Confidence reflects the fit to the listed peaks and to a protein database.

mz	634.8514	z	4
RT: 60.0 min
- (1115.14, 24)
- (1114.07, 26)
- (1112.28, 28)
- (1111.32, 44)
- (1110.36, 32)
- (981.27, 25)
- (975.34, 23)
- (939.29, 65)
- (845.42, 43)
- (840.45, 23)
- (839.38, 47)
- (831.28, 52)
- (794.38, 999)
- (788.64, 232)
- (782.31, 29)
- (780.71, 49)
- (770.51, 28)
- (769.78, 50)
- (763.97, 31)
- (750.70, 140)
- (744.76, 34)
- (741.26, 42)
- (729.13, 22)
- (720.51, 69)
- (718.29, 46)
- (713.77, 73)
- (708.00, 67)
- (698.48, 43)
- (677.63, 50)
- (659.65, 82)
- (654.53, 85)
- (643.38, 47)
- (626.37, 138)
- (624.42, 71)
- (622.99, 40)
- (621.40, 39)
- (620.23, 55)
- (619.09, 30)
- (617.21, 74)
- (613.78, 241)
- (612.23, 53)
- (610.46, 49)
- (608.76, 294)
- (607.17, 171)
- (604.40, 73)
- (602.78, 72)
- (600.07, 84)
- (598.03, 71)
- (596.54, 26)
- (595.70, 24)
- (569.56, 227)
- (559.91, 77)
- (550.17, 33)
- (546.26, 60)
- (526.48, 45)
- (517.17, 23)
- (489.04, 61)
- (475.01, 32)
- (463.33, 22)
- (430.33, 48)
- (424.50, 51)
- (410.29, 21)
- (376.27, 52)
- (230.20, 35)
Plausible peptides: {"[TMT6plex]-K[TMT6plex]MEENEK[TMT6plex]ELAAC[Carbamidomethyl]QLR": "confident, 99%"}
PTMs: a TMT 6/10/11-plex tag on the N-terminus, a TMT 6/10/11-plex tag on K1, a TMT 6/10/11-plex tag on K7 and carbamidomethylation on C12
Molecular formula: C99[13C]12H189N26[15N]3O33S2
Matched intensity: 14%
Backbone bonds with an ion: 4 of 14
Stretches of unproven order: K1-E6, K7-E8, L9-A11, C12-Q13, L14-R15
Peak identities:
- b8+++, 569.56
- y13+++ or b9+++, 607.17
- b11+++, 654.53
- y9++, 659.65
- b13+++, 750.70

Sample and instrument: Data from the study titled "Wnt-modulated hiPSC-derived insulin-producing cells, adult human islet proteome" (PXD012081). The analysed material came from Homo sapiens. Sample details: run type: fraction series; material: hiPSC-derived pancreatic endocrine cells and adult pancreatic islets (mixed in TMT pool); extract: basic pH reversed-phase peptide fraction. The protease here was trypsin. Instrument = Orbitrap Fusion; fragmentation = CID. Low-resolution MS/MS; allow 0.5 m/z on fragment masses.